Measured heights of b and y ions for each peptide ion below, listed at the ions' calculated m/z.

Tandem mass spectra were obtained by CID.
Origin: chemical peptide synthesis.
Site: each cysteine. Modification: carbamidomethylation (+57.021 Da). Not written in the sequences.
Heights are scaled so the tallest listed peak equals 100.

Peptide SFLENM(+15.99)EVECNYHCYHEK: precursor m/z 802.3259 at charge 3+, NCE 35
235.108 3 b2
276.155 1 y2
288.642 1 y4^2
348.192 7 b3
413.214 2 y3
437.187 3 y6^2
477.234 5 b4
575.740 5 y8^2
576.278 5 y4
591.277 2 b5
655.756 16 y9^2
720.277 25 y10^2
736.308 4 y5
738.313 12 b6
769.811 38 y11^2
834.333 21 y12^2
835.335 3 b13^2
867.355 2 b7
873.367 3 y6
907.850 23 y13^2
915.350 1 b14^2
964.872 76 y14^2
996.882 1 b15^2
1029.393 100 y15^2
1036.431 2 y7
1065.411 3 b16^2
1085.935 98 y16^2
1095.466 2 b9
1129.932 2 b17^2
1150.474 2 y8
1159.469 1 y17^2
1255.497 1 b10
1310.504 1 y9
1369.540 1 b11
1439.547 2 y10
1532.603 1 b12

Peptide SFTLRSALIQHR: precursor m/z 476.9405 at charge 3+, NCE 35
156.593 1 y2^2
175.119 3 y1
220.622 1 y3^2
235.108 11 b2
277.164 8 y4^2
303.174 1 b5^2
312.178 11 y2
333.706 5 y5^2
336.155 2 b3
346.690 1 b6^2
369.224 2 y6^2
382.208 3 b7^2
412.741 1 y7^2
440.236 37 y3
449.239 3 b4
490.791 4 y8^2
495.293 2 b9^2
547.333 18 y9^2
553.320 20 y4
559.322 2 b10^2
597.857 100 y10^2
605.341 3 b5
627.851 3 b11^2
666.405 10 y5
671.391 6 y11^2
692.373 1 b6
737.442 1 y6
763.410 9 b7
824.474 1 y7
876.494 14 b8
989.578 2 b9
1117.636 1 b10

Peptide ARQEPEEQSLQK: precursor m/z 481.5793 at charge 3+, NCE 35
138.089 1 y2^2
147.113 9 y1
194.631 1 y3^2
228.146 9 b2
238.147 1 y4^2
243.127 6 b4^2
275.171 9 y2
291.653 26 b5^2
302.177 6 y5^2
356.175 100 b6^2
356.204 100 b3
366.698 12 y6^2
388.255 11 y3
420.696 80 b7^2
431.219 1 y7^2
475.287 59 y4
484.725 1 b8^2
485.247 20 b4
528.241 16 b9^2
582.299 3 b5
584.783 18 b10^2
603.346 52 y5
608.296 2 y10^2
648.813 76 b11^2
686.347 1 y11^2
711.342 24 b6
732.389 55 y6
840.385 5 b7
861.431 6 y7
958.484 2 y8
968.443 1 b8
1055.475 1 b9
1168.559 1 b10

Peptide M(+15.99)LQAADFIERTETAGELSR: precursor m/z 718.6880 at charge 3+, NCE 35
261.127 8 b2
262.151 1 y2
367.196 1 y7^2
375.235 2 y3
389.185 11 b3
431.717 1 y8^2
460.222 6 b4
482.241 1 y9^2
504.278 7 y4
531.260 3 b5
560.291 6 y10^2
561.299 14 y5
596.295 5 b10^2
624.813 10 y11^2
632.336 10 y6
646.286 6 b6
646.819 6 b11^2
681.355 10 y12^2
711.340 4 b12^2
733.384 19 y7
754.889 16 y13^2
761.864 4 b13^2
793.355 4 b7
797.383 6 b14^2
812.402 28 y14^2
825.893 1 b15^2
847.921 40 y15^2
862.427 4 y8
883.439 91 y16^2
890.415 5 b16^2
906.439 3 b8
946.957 2 b17^2
947.469 100 y17^2
963.474 9 y9
990.473 4 b18^2
1035.482 2 b9
1119.575 1 y10
1191.583 1 b10
1292.630 1 b11
1421.673 1 b12
1508.770 1 y13
1522.721 1 b13
1779.822 1 b16

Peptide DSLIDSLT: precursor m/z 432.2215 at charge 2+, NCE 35
203.066 47 b2
233.150 1 y2
316.150 76 b3
320.182 7 y3
429.234 1 b4
435.209 1 y4
544.261 19 b5
548.293 100 y5
631.293 2 b6
661.377 65 y6
744.377 9 b7
748.409 1 y7

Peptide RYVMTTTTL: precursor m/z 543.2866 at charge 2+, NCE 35
233.150 31 y2
320.172 2 b2
326.168 1 b5^2
334.197 11 y3
376.692 2 b6^2
419.240 11 b3
427.215 7 b7^2
435.245 19 y4
477.739 100 b8^2
536.293 1 y5
550.281 15 b4
651.328 27 b5
667.333 9 y6
752.376 21 b6
766.401 2 y7
853.424 59 b7
929.465 1 y8
954.471 29 b8

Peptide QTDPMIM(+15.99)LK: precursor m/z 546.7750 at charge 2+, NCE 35
230.114 7 b2
260.197 8 y2
326.182 2 y5^2
345.140 12 b3
374.708 100 y6^2
407.232 97 y3
432.222 16 y7^2
442.193 1 b4
520.316 43 y4
573.234 2 b5
651.357 12 y5
686.318 4 b6
748.410 45 y6
833.353 4 b7
863.437 23 y7
946.437 3 b8
964.484 5 y8

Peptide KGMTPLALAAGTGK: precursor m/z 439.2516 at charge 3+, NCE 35
147.113 2 y1
153.095 1 y3^2
159.086 3 b3^2
186.124 1 b2
204.134 3 y2
217.124 3 y5^2
252.642 14 y6^2
258.136 5 b5^2
305.182 6 y3
309.184 35 y7^2
314.678 4 b6^2
317.164 4 b3
344.703 20 y8^2
350.197 38 b7^2
362.203 80 y4
401.245 2 y9^2
406.739 60 b8^2
418.212 16 b4
433.241 98 y5
442.257 5 b9^2
449.771 2 y10^2
477.776 100 b10^2
500.295 2 y11^2
504.278 73 y6
506.286 12 b11^2
515.265 5 b5
556.810 6 b12^2
585.321 3 b13^2
594.326 2 y13^2
617.362 24 y7
628.349 20 b6
688.399 9 y8
699.386 52 b7
801.483 1 y9
812.470 20 b8
883.507 5 b9
898.536 1 y10
1011.566 1 b11

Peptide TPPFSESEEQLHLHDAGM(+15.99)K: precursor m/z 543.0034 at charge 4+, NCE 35
176.088 1 y3^2
199.108 46 b2
211.607 1 y4^2
225.436 3 y6^3
263.130 1 y7^3
269.121 5 y5^2
294.148 2 y2
296.160 6 b3
337.650 5 y6^2
346.511 5 y9^3
351.170 5 y3
389.198 6 y10^3
394.192 8 y7^2
422.207 21 y4
432.212 15 y11^3
443.229 24 b4
462.721 37 y8^2
475.226 17 y12^3
504.237 36 y13^3
519.263 32 y9^2
530.261 82 b5
537.234 9 y5
547.251 1 y14^3
576.262 15 y15^3
583.269 60 b15^3
583.293 60 y10^2
606.948 4 b16^3
625.284 44 y16^3
625.955 44 b17^3
647.814 100 y11^2
659.304 94 b6
674.293 12 y6
674.967 3 b18^3
691.815 8 b12^2
712.335 38 y12^2
746.336 14 b7
748.357 8 b13^2
755.851 42 y13^2
787.377 4 y7
816.886 4 b14^2
820.373 9 y14^2
863.889 53 y15^2
874.400 1 b15^2
875.378 16 b8
924.436 1 y8
937.423 15 y16^2
938.429 10 b17^2
1004.421 2 b9
1132.479 1 b10
1245.563 1 b11
1423.663 1 y12

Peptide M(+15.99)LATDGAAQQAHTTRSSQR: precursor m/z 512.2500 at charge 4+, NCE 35
152.092 1 y2^2
175.119 2 y1
211.786 1 y5^3
239.124 1 y4^2
245.468 1 y6^3
261.127 13 b2
279.151 1 y7^3
303.178 1 y2
317.175 1 y5^2
324.837 1 y8^3
332.164 10 b3
348.516 1 y9^3
367.699 1 y6^2
390.210 1 y3
391.202 2 y10^3
418.223 3 y7^2
433.212 2 b4
433.889 4 y11^3
457.568 15 y12^3
477.242 5 y4
481.247 12 y13^3
500.254 100 y14^3
522.271 8 y9^2
523.919 1 b15^3
538.596 22 y15^3
548.238 2 b5
552.930 1 b16^3
572.279 72 y16^3
586.300 8 y10^2
605.260 2 b6
606.277 1 b12^2
624.627 1 b18^3
633.652 11 y18^3
650.329 11 y11^2
676.297 3 b7
685.848 6 y12^2
707.325 1 b14^2
721.366 3 y13^2
734.390 1 y6
747.334 2 b8
749.877 5 y14^2
785.376 1 b15^2
807.391 6 y15^2
828.892 1 b16^2
835.438 1 y7
857.914 1 y16^2
872.408 1 b17^2
875.393 1 b9
893.433 1 y17^2
936.437 1 b18^2
1003.451 1 b10

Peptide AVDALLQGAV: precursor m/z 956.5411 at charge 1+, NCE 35
286.140 1 b3
357.177 1 b4
374.203 2 y4
470.261 9 b5
487.287 6 y5
583.345 22 b6
600.372 2 y6
671.409 1 y7
711.404 41 b7
768.425 20 b8
786.436 2 y8
839.462 100 b9
885.504 1 y9

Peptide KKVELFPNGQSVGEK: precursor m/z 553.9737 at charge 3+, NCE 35
167.092 1 y3^2
243.158 1 b4^2
257.197 1 b2
260.142 1 y5^2
276.155 1 y2
299.700 1 b5^2
324.172 1 y6^2
333.177 3 y3
352.682 1 y7^2
356.266 1 b3
373.234 12 b6^2
409.704 1 y8^2
421.760 6 b7^2
432.245 2 y4
458.230 100 y9^2
478.782 4 b8^2
485.308 2 b4
507.293 3 b9^2
519.277 6 y5
531.764 15 y10^2
571.322 2 b10^2
588.306 1 y11^2
598.392 6 b5
614.838 1 b11^2
647.336 3 y6
652.828 1 y12^2
664.372 3 b12^2
692.883 1 b13^2
702.362 1 y13^2
704.357 11 y7
745.461 44 b6
757.404 8 b14^2
766.409 5 y14^2
818.400 6 y8
842.513 1 b7
915.453 19 y9
956.556 1 b8
1013.578 1 b9
1062.521 1 y10
1141.636 1 b10
1175.605 1 y11
1228.668 1 b11
1403.717 1 y13